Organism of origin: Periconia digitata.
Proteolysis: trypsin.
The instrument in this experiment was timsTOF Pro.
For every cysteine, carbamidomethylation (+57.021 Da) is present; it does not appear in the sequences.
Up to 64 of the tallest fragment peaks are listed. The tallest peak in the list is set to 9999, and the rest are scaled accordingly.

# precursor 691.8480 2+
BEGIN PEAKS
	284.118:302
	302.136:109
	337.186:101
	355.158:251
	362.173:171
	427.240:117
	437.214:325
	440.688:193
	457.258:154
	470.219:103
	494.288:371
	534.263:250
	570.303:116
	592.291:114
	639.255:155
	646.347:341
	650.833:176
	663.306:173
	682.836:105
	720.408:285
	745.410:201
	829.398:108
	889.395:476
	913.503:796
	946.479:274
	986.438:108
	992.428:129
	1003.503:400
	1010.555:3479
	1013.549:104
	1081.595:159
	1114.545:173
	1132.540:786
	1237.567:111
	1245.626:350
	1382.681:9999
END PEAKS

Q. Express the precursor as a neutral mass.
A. 1381.681 Da, from (m/z − 1.00728) × 2.

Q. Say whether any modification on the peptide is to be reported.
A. Modifications to report: none.

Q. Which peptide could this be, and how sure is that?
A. HLEGPEPEYLAK
Est. probability: 0.99

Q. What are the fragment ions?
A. {"362.173": "b3-H2O", "437.214": "b4", "494.288": "y4", "534.263": "b5", "663.306": "b6", "682.836": "precursor-H2O(2+)", "889.395": "b8", "946.479": "y8", "1003.503": "y9", "1114.545": "y10-H2O", "1132.540": "y10", "1245.626": "y11", "1382.681": "precursor"}

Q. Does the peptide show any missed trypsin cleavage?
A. No missed cleavages.

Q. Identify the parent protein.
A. Uncharacterized protein (PDIGIT_LOCUS9084, A0A9W4UHC6), residues 119 to 130.

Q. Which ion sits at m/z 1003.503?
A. m/z 1003.503 is labelled y9, which refers to the last 9 residues (GPEPEYLAK), charge 1+.